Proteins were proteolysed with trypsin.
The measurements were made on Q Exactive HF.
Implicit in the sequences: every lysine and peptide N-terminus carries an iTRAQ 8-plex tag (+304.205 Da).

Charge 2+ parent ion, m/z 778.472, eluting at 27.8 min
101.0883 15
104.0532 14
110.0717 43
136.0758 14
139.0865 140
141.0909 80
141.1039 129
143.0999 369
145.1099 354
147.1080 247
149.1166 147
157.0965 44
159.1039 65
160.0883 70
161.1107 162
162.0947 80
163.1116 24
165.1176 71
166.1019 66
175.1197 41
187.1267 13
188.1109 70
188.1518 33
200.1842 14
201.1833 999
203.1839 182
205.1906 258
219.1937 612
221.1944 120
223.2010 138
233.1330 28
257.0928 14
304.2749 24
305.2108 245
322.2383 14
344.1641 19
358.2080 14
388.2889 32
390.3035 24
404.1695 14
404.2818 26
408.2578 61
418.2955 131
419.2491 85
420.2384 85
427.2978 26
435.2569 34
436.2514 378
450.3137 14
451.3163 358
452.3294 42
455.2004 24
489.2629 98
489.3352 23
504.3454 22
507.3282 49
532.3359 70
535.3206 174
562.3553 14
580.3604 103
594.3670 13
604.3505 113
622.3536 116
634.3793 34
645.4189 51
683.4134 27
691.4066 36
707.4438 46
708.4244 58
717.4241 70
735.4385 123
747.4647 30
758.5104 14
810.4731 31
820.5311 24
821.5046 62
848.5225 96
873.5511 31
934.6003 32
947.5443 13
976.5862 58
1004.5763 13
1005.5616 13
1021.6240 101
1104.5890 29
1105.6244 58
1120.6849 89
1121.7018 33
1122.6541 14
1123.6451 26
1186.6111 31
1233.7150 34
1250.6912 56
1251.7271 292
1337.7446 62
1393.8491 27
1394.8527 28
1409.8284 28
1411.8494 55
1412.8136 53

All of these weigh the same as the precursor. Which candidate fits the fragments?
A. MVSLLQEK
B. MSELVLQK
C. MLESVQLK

It's A: MVSLLQEK. Ion types: b and y; matched: 14 for A, 4 for B and 4 for C.

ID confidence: 99%
Explained peaks:
ion	m/z
y1	451.32
y2	580.36
y3	708.42
y4	821.50
y5	934.60
y6	1021.62
y7	1120.68
b1	436.25
b2	535.32
b3	622.35
b4	735.44
b5	848.52
b6	976.59
b7	1105.62
y2-18	562.36
y3-17	691.41
y6-17	1004.58
b3-18	604.35
b4-18	717.42
a1	408.26
a2	507.33
a3	594.37
a4	707.44
a5	820.53
Imm-M	104.05
tag ion	305.21